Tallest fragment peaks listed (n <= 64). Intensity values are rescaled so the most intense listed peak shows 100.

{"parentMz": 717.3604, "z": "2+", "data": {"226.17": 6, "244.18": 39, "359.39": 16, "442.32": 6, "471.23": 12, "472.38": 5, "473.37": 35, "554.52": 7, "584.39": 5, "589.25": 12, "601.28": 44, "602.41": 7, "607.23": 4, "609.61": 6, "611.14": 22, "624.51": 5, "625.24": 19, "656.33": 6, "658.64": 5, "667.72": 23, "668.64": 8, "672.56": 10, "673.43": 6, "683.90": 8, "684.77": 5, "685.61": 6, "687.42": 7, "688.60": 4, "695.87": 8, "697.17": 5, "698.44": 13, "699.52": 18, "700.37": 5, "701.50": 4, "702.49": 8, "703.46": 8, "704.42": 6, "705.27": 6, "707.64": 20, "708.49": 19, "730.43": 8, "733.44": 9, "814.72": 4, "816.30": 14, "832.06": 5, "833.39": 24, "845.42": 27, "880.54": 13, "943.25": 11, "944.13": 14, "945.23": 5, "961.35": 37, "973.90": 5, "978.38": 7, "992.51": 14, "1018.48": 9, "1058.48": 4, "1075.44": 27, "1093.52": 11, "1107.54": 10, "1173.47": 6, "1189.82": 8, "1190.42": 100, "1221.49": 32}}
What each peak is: 244.18: y2+; 473.37: y5+; 601.28: y6+; 845.42: y8+; 992.51: y9+; 1107.54: y10+; 1221.49: y11+; 667.72: y12++; 442.32: b4+; 589.25: b5+; 833.39: b7+; 961.35: b8+; 1018.48: b9+; 1075.44: b10+; 1190.42: b11+; 226.17: y2-H2O+; 816.30: b7-NH3+; 1058.48: b10-NH3+; 1173.47: b11-NH3+; 602.41: y6+ iso1
Assignment: VINDFMIQGGDPK - 0.98
Modifications: none
Monoisotopic mass: 1432.7021 Da
Precursor mass error: +2.9 ppm
Matched intensity: 55%
Cleavages seen: 10 of 12
Measured neutral mass: 1432.706 Da
Stretches of unproven order: M6-I7, P12-K13

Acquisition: Organisms in this study: Bathymodiolus thermophilus and Bathymodiolus azoricus. The sample: material: gill tissue. Digested with trypsin. Low-resolution MS/MS; allow 0.5 m/z on fragment masses.